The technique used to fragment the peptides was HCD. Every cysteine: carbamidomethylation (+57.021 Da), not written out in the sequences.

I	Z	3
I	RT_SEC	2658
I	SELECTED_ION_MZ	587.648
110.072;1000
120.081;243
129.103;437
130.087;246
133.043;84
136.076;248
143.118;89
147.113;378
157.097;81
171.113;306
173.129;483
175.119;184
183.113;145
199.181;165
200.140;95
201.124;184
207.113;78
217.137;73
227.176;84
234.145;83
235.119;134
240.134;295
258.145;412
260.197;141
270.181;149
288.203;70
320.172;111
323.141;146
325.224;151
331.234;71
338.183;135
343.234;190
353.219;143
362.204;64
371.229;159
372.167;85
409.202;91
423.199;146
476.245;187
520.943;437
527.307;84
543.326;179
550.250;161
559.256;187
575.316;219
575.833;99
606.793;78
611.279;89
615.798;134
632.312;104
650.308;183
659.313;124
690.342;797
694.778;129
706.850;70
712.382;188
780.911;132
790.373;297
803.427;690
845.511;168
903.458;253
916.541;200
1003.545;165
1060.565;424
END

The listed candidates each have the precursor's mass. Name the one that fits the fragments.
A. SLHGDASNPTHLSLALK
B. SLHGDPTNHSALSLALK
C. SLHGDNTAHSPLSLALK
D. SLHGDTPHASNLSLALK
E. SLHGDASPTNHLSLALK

Result: D, SLHGDTPHASNLSLALK.

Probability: 0.99
Fragment matches:
- y1, 147.113
- y2, 260.197
- y3, 331.234
- y8, 845.511
- y9, 916.541
- y10^2+, 527.307
- y11^2+, 575.833
- y14^2+, 712.382
- y15^2+, 780.911
- y15^3+, 520.943
- b2, 201.124
- b3, 338.183
- b6, 611.279
- b8^2+, 423.199
- b11^2+, 559.256
- b12^2+, 615.798
- b13^2+, 659.313
- y1-H2O, 129.103
- y1-NH3, 130.087
- y7-NH3^2+, 371.229
- b2-H2O, 183.113
- b3-H2O, 320.172
- b11-H2O^2+, 550.250
- b12-H2O^2+, 606.793
- b13-H2O^2+, 650.308
- b14-H2O^2+, 706.850
- a2, 173.129
- imm H, 110.072